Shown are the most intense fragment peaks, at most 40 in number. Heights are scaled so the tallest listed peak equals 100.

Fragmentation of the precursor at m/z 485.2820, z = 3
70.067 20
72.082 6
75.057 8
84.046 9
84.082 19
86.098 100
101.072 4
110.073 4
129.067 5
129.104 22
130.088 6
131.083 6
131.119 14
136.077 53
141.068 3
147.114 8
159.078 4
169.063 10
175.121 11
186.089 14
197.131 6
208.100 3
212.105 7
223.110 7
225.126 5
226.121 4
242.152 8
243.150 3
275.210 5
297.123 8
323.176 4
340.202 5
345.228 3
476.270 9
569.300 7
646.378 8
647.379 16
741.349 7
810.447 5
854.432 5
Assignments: none
Potential peptides: no peptide assigned

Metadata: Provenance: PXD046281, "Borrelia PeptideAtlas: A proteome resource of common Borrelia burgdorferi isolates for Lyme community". Taxonomy: Borreliella burgdorferi. Conditions of this sample: strain: B31; time: stationary phase; method: Q Exactive.